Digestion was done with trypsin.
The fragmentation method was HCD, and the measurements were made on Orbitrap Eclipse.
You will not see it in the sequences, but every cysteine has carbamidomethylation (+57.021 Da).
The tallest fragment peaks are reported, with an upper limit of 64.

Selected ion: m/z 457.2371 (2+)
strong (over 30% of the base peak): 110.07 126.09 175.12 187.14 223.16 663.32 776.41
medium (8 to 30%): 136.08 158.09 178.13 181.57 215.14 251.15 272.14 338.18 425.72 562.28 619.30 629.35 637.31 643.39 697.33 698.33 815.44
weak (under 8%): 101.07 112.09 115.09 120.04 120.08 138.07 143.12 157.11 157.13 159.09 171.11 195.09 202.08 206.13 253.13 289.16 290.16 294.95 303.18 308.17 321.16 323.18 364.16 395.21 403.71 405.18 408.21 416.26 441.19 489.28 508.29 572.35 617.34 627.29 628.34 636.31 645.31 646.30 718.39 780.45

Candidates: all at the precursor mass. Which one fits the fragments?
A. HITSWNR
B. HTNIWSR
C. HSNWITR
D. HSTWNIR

(A)
Matched b and y ions: 6 for A, 3 for B, 2 for C and 2 for D.

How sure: confident
Interpreted peaks: imm H (110.07) | y5 (663.32) | a2 (223.16) | int(IT-CO) (187.14) | y6 (776.41) | y1 (175.12) | b2 (251.15) | y4 (562.28) | int(IT) (215.14) | y1-NH3 (158.09) | y2-NH3 (272.14) | y5-NH3 (646.30) | imm W (159.09) | y5-H2O (645.31) | y2 (289.16) | imm R-NH3 (112.09) | y1-H2O (157.11)